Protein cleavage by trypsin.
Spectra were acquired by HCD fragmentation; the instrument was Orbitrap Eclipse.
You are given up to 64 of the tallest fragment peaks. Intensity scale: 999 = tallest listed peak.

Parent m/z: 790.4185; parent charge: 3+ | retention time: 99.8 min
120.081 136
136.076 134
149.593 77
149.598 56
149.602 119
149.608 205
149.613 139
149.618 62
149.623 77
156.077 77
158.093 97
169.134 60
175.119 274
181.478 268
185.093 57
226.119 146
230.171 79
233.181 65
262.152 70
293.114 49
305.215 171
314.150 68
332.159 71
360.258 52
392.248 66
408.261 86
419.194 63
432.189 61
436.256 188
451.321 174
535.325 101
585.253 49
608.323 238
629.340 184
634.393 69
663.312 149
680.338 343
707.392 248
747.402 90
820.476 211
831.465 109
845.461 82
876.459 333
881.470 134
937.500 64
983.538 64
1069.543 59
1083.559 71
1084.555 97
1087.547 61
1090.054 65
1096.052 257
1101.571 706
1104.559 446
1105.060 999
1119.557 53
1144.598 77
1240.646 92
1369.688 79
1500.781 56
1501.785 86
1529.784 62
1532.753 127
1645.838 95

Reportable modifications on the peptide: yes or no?
Yes, the peptide carries a TMTpro tag on the N-terminus.

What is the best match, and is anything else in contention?
(+304.21)-SSEVLYERPQPVPSFSSR
Chance of being right: 0.99
Other contenders: -

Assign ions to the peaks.
y1	175.119
y2	262.152
y6	680.338
y8	876.459
y10	1101.571
y11++	629.340
y15++	881.470
b1	392.248
b3	608.323
b4	707.392
b5	820.476
b6	983.538
b10++	747.402
b12++	845.461
b14++	937.500
y1-NH3	158.093
y3-NH3	332.159
y6-NH3	663.312
y10-H2O	1083.559
y10-NH3	1084.555
y11-NH3	1240.646
y12-NH3	1369.688
y13-NH3	1532.753
y14-NH3	1645.838
int(PS)	185.093
int(PQ)	226.119
int(YE)	293.114
int(PSFS)	419.194
imm(F)	120.081
imm(Y)	136.076
whole tag	305.215

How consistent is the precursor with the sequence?
The theoretical m/z is 790.4189, which gives an error of -0.5 ppm.

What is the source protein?
Coiled-coil domain-containing protein 120 (Ccdc120, A2AEV7, Mus musculus), residues 390 to 407.

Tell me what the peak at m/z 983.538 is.
m/z 983.538 represents b6, namely the first 6 residues (SSEVLY), charge 1+.

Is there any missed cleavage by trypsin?
None present.